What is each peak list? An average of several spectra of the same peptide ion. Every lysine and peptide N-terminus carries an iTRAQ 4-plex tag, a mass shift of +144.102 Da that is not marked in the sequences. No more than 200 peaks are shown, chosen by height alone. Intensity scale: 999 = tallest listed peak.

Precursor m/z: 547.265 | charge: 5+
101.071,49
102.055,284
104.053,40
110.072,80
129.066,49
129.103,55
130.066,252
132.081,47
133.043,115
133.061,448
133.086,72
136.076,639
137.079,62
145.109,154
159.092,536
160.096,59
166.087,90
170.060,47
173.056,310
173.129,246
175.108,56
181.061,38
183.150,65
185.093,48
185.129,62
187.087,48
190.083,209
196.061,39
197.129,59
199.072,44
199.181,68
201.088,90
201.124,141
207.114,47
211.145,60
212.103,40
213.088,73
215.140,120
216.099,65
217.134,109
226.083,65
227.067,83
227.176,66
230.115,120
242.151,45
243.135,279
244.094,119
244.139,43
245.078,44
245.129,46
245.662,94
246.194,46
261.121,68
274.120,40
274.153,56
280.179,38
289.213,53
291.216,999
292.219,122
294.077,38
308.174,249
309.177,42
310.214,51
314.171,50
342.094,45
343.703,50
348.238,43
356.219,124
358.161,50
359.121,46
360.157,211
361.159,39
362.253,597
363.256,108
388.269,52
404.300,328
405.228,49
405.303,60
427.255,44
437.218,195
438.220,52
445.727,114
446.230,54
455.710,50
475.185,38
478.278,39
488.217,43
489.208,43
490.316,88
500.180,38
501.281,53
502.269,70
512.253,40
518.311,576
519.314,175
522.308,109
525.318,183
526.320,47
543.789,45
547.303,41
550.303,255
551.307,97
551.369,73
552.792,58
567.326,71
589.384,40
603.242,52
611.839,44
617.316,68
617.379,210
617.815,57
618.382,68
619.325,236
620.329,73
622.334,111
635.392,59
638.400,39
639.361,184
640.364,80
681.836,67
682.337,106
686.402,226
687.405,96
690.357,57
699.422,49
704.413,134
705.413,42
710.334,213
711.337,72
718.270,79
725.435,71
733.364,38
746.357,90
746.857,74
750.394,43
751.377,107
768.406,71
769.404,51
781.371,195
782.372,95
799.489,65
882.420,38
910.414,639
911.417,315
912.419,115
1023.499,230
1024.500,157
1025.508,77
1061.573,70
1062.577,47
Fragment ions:
y1	291.216
y2	362.253
y3	525.318
y4	639.361
y5	768.406
b1	308.174
b2	405.228
b3	518.311
b4	617.379
b5	704.413
b8	1061.573
y4-NH3	622.334
y5-H2O	750.394
y5-NH3	751.377
b5-H2O	686.402
b6-H2O	799.489
a1	280.179
a3	490.316
a4	589.384
int. PIV	310.214
int. IED	358.161
int. DQD	359.121
int. DPF	360.157
int. DPFD	475.185
int. PFDQ	488.217
int. PFDQD	603.242
int. PFDQDD	718.270
imm(Q)	101.071
imm(E)	102.055
imm(Y)	136.076
imm(W)	159.092
cleaved tag	145.109
imm(Y) 13C	137.079
imm(W) 13C	160.096
y1 13C	292.219
b1 13C	309.177
int. DPF 13C	361.159
y2 13C	363.256
b3 13C	519.314
y3 13C	526.320
b4 13C	618.382
y4 13C	640.364
b5-H2O 13C	687.405
b5 13C	705.413
y5 13C	769.404
b8 13C	1062.577
Ranking:
- YPIVSIEDPFDQDDWENYAK 0.99
Formula: C120[13C]6H178N26[15N]2O40
Calculated mass: 2731.2897 Da
Matched intensity: 42%
Protein: Enolase (ENO, Q8IJN7)
Position in protein: 298-317
Species: Plasmodium falciparum

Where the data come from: The sample derives from Plasmodium falciparum. Tandem mass spectra were obtained by HCD.